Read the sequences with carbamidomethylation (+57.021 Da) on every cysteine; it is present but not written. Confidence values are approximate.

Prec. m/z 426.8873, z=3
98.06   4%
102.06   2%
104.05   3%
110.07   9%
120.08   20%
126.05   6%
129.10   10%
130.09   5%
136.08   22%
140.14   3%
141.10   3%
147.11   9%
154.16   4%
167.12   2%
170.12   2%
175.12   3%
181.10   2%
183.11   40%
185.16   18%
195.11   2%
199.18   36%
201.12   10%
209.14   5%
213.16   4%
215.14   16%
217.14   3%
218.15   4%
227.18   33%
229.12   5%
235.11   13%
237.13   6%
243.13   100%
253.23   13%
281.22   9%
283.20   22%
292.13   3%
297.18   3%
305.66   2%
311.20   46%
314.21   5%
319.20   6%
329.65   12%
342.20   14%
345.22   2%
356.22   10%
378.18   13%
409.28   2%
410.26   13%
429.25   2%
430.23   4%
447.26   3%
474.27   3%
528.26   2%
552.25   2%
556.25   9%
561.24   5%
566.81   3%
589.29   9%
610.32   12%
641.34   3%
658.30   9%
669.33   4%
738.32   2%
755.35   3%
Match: HVFDGLYQTAK
Probability: 99%
Monoisotopic mass: 1277.6404 Da | Matched intensity: 22% | Bond coverage: 7 of 10 | Source protein: Mitochondrial dicarboxylate carrier (NEMVEDRAFT_v1g189804, A7SH35) | Residues: 155-165
Peak annotations:
110.07: H immonium
120.08: F immonium
129.10: y1-H2O
130.09: y1-NH3
136.08: Y immonium
147.11: y1
201.12: y2-NH3
209.14: a2
218.15: y2
237.13: b2
305.66: y5²⁺
319.20: y3
429.25: y4-H2O
430.23: y4-NH3
447.26: y4
528.26: a5
556.25: b5
610.32: y5
641.34: a6
669.33: b6

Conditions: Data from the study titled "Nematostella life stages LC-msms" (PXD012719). The biological source of the sample is Nematostella vectensis. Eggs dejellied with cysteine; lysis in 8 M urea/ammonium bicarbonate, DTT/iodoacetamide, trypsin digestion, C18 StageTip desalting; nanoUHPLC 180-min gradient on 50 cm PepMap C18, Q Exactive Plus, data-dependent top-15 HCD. Protease for the digest: trypsin. The data were collected using HCD fragmentation.